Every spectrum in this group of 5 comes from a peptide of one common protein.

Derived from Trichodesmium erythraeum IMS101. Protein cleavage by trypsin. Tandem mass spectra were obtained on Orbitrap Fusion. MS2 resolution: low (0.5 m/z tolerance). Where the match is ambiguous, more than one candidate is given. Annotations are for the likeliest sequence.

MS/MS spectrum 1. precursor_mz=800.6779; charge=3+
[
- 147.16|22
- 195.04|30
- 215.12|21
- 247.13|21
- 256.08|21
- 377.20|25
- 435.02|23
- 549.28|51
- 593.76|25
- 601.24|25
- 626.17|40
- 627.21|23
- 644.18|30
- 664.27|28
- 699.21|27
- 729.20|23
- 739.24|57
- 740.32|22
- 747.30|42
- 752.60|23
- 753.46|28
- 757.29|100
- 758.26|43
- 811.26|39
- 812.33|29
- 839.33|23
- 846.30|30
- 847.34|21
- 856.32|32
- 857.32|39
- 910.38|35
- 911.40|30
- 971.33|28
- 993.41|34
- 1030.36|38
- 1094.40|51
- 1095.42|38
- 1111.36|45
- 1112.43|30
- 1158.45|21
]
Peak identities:
m/z 147.16: y(1)
m/z 377.20: y(3)
m/z 549.28: y(5)
m/z 664.27: y(6)
m/z 811.26: y(7)
m/z 910.38: y(8)
m/z 1158.45: y(10)
m/z 195.04: b(2)
m/z 644.18: b(6)
m/z 757.29: b(7)
m/z 856.32: b(8)
m/z 971.33: b(9)
m/z 626.17: b(6)-H2O
m/z 739.24: b(7)-H2O
m/z 839.33: b(8)-NH3
m/z 729.20: a(7)
m/z 740.32: b(7)-H2O iso1
m/z 758.26: b(7) iso1
Call: GHDC[Carbamidomethyl]SSIVDASLTM[Oxidation]VM[Oxidation]DGDMVK, probability 99%

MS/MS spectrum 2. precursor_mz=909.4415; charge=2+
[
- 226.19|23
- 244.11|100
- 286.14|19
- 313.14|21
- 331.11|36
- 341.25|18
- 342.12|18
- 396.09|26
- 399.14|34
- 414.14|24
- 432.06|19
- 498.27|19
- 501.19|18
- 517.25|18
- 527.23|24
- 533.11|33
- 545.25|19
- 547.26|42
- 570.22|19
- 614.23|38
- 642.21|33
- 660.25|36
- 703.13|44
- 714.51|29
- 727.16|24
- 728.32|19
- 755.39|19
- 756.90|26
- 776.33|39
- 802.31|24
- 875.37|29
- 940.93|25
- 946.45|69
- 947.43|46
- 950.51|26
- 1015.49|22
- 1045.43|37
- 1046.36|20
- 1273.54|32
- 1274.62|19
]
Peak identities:
m/z 244.11: y(2)
m/z 547.26: y(5)
m/z 776.33: y(7)
m/z 875.37: y(8)
m/z 946.45: y(9)
m/z 1045.43: y(10)
m/z 1273.54: y(12)
m/z 432.06: b(4)
m/z 545.25: b(5)
m/z 660.25: b(6)
m/z 226.19: y(2)-H2O
m/z 342.12: y(3)-NH3
m/z 286.14: b(3)-H2O
m/z 414.14: b(4)-H2O
m/z 527.23: b(5)-H2O
m/z 642.21: b(6)-H2O
m/z 755.39: b(7)-H2O
m/z 517.25: a(5)
m/z 947.43: y(9) iso1
m/z 1046.36: y(10) iso1
m/z 1274.62: y(12) iso1
Call: TDSQLDLVAVNDTSDPK, probability 99%

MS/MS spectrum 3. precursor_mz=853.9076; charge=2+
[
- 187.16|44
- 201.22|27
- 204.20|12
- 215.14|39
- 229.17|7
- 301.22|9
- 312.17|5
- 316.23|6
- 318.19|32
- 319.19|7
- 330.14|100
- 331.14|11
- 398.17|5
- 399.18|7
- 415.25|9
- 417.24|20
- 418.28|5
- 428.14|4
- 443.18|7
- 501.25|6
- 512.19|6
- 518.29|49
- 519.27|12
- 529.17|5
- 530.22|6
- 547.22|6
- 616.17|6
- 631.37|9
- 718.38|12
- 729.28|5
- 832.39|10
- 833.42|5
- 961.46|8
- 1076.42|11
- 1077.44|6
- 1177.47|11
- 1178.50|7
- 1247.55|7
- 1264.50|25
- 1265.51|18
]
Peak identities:
m/z 204.20: y(2)
m/z 318.19: y(3)
m/z 417.24: y(4)
m/z 518.29: y(5)
m/z 718.38: y(7)
m/z 832.39: y(8)
m/z 961.46: y(9)
m/z 1177.47: y(11)
m/z 1264.50: y(12)
m/z 215.14: b(2)
m/z 330.14: b(3)
m/z 443.18: b(4)
m/z 530.22: b(5)
m/z 301.22: y(3)-NH3
m/z 399.18: y(4)-H2O
m/z 501.25: y(5)-NH3
m/z 1247.55: y(12)-NH3
m/z 312.17: b(3)-H2O
m/z 512.19: b(5)-H2O
m/z 729.28: b(7)-NH3
m/z 187.16: a(2)
m/z 415.25: a(4)
m/z 631.37: y(6) or b(6)
m/z 1076.42: b(10) or y(10)
m/z 418.28: y(4) iso1
m/z 519.27: y(5) iso1
m/z 833.42: y(8) iso1
m/z 1178.50: y(11) iso1
m/z 1265.51: y(12) iso1
Call: DVDISTDENSITVNGK, probability 99%

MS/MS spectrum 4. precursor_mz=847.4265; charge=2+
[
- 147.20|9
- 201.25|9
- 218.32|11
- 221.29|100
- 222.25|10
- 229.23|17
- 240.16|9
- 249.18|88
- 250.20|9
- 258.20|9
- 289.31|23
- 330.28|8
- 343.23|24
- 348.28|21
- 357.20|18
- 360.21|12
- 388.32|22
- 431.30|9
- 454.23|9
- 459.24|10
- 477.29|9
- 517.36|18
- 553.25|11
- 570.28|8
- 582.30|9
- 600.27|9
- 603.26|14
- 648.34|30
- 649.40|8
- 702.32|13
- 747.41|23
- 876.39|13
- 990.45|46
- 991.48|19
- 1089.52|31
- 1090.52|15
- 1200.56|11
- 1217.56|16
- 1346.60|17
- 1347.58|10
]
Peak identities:
m/z 147.20: y(1)
m/z 218.32: y(2)
m/z 289.31: y(3)
m/z 388.32: y(4)
m/z 517.36: y(5)
m/z 648.34: y(6)
m/z 747.41: y(7)
m/z 876.39: y(8)
m/z 990.45: y(9)
m/z 1089.52: y(10)
m/z 1217.56: y(11)
m/z 1346.60: y(12)
m/z 249.18: b(2)
m/z 348.28: b(3)
m/z 477.29: b(4)
m/z 201.25: y(2)-NH3
m/z 1200.56: y(11)-NH3
m/z 330.28: b(3)-H2O
m/z 459.24: b(4)-H2O
m/z 221.29: a(2)
m/z 649.40: y(6) iso1
m/z 991.48: y(9) iso1
m/z 1090.52: y(10) iso1
m/z 1347.58: y(12) iso1
Call: TFVEQVNEVMEVAAK, probability 99%

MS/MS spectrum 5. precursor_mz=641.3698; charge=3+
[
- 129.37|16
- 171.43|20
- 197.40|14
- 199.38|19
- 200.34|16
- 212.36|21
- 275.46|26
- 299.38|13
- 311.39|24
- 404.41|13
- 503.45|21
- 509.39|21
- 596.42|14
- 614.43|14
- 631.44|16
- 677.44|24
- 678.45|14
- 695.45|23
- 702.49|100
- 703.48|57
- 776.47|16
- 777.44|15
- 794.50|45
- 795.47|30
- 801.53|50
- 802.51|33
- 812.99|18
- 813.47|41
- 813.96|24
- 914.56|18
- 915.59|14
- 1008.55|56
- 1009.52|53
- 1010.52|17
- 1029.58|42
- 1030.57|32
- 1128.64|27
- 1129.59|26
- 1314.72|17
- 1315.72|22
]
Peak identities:
m/z 275.46: y(2)
m/z 404.41: y(3)
m/z 503.45: y(4)
m/z 631.44: y(5)
m/z 702.49: y(6)
m/z 801.53: y(7)
m/z 914.56: y(8)
m/z 1029.58: y(9)
m/z 1128.64: y(10)
m/z 1314.72: y(12)
m/z 813.47: y(15)(2+)
m/z 197.40: b(2)
m/z 509.39: b(5)
m/z 695.45: b(7)
m/z 794.50: b(8)
m/z 1008.55: b(10)
m/z 677.44: b(7)-H2O
m/z 776.47: b(8)-H2O
m/z 614.43: y(11)(2+) or y(5)-NH3
m/z 678.45: b(7)-H2O iso1
m/z 703.48: y(6) iso1
m/z 802.51: y(7) iso1
m/z 1030.57: y(9) iso1
Call: VPTPNVSVVDLVAQVEKK, probability 99%

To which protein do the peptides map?
Glyceraldehyde-3-phosphate dehydrogenase (Tery_4030, Q10XH6).

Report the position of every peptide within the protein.
TDSQLDLVAVNDTSDPK (24-40), DVDISTDENSITVNGK (57-72), VPTPNVSVVDLVAQVEKK (237-254), TFVEQVNEVMEVAAK (255-269), GHDCSSIVDASLTMVMDGDMVK (290-311).

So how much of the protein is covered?
Coverage = 88/339 residues = 26%.